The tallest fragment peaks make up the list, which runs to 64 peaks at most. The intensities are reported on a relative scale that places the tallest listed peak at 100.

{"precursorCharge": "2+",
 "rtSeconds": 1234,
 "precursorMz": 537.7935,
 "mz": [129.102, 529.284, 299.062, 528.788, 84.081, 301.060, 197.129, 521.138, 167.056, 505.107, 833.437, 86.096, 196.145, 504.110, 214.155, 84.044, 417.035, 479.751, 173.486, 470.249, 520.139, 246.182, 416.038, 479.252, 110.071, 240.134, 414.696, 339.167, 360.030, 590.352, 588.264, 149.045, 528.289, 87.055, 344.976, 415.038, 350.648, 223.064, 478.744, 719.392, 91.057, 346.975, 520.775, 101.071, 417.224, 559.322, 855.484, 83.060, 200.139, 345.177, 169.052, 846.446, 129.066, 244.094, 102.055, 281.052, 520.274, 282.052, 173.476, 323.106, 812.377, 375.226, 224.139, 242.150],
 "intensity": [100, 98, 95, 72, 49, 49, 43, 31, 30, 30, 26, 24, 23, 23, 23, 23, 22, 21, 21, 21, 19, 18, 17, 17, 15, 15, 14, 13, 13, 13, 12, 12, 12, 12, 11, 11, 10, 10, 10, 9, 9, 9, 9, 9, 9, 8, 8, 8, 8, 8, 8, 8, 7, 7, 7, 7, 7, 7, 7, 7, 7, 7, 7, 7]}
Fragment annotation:
| m/z | ion |
|---|---|
| 246.182 | y2 |
| 375.226 | y3 |
| 590.352 | y5 |
| 719.392 | y6 |
| 833.437 | y7 |
| 417.224 | y7(2+) |
| 242.150 | b2 |
| 479.252 | b8(2+) |
| 224.139 | b2-H2O |
| 339.167 | b3-NH3 |
| 812.377 | b7-NH3 |
| 470.249 | b8-H2O(2+) |
| 101.071 | a1 |
| 214.155 | a2 |
| 528.788 | precursor-H2O(2+) |
| 529.284 | precursor-NH3(2+) |
| 345.177 | internal ESK |
| 84.044 | imm E-H2O |
| 84.081 | imm K-NH3 |
| 86.096 | imm L/I |
| 87.055 | imm N |
| 102.055 | imm E |
First choice: QLNESKEKV (confidence 0.99)
PTMs: none; Chemical formula: C45H79N13O17; Monoisotopic mass: 1073.5717 Da; Precursor error: +0.7 ppm; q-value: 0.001; Source protein: Early endosome antigen 1 (EEA1, Q15075); Taxon: Homo sapiens; Order not fixed by the main ion series: Q1-L2, S5-K6

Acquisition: Species sampled: Homo sapiens. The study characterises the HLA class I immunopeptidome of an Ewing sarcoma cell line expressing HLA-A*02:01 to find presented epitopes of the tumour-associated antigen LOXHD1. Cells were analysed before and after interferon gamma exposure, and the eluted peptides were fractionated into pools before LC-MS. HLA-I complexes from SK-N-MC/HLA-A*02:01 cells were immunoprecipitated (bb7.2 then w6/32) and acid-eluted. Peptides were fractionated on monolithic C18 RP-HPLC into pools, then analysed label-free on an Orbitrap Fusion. Experimental condition: run type: fraction series; strain: SK-N-MC expressing HLA-A*02:01; material: cells; health: Ewing sarcoma; treatment: interferon gamma; dose: 100 IU/mL; time: 24 h; extract: HLA class I peptides (bb7.2 immunoprecipitation); fraction: 9. The peptides were measured without protease digestion. The mass spectrometer used was Orbitrap Fusion, with HCD as the fragmentation method.